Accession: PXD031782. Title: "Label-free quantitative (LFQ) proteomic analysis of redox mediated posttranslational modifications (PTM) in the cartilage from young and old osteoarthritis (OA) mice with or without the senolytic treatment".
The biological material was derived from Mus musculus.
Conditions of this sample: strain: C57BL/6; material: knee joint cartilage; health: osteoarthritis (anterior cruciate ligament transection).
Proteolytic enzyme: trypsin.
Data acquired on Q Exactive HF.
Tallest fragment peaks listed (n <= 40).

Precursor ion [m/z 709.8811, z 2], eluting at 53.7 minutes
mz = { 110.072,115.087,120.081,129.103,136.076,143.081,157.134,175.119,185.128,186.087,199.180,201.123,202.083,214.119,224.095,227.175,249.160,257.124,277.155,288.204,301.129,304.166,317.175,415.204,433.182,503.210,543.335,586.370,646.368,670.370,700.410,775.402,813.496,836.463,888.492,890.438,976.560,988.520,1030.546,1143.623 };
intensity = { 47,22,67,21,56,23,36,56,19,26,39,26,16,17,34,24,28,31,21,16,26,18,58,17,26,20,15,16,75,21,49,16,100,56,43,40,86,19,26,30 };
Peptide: [Carbamyl]-VNWYLNGQLIR, 0.85; other, 0.15
Modified residues: carbamylation on the N-terminus
Theoretical neutral mass: 1417.7466 Da
Precursor mass error: +0.7 ppm
Cleavages seen: 8 of 10
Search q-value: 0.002
Source protein: Titin (Ttn, A2ASS6)
Protein positions: 1878-1888
Precursor neutral mass: 1417.748 Da
Peaks accounted for:
115.087 a1
136.076 immonium Y
143.081 b1
175.119 y1
257.124 b2
288.204 y2
415.204 a3
586.370 y5
700.410 y6
813.496 y7
976.560 y8